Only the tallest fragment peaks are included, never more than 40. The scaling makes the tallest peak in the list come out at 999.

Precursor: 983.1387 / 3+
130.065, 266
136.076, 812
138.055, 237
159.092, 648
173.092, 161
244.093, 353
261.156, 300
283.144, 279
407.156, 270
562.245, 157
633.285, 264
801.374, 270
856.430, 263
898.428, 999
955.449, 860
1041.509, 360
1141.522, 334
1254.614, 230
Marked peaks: 261.156 -> y2 +NK; 562.245 -> y5 +ADD; 633.285 -> y6 +A; 801.374 -> y8 +PA; 898.428 -> y9 +P; 955.449 -> y10 +G; 1141.522 -> y11 +W; 1254.614 -> y12 +L; 856.430 -> b9; 1041.509 -> b11 +GQ; 244.093 -> int QD; 407.156 -> int YQD; 136.076 -> imm(Y); 159.092 -> imm(W)
Best candidate: FSSHVGGALGQFYQDVLWGPPAAADDNK
Probability correct: 90%
Elemental formula: C134H191N35O41
Calculated mass: 2946.3937 Da
Mass error: +0.2 ppm
Share of listed intensity explained: 87%
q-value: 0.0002
Organism: Equus caballus
Order not fixed by the main ion series: F1-L9, G10-Q11, F12-V16, P21-A22, A24-D26, N27-K28

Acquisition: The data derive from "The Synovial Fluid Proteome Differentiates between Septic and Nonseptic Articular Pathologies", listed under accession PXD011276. The sample was prepared from Equus caballus. Recorded for this sample: material: synovial fluid; health: healthy; collection: post mortem, abattoir; extract: ProteoMiner low-abundance protein enrichment, on-bead tryptic digest. Digestion was done with trypsin. Measurements were performed with Q Exactive as the instrument.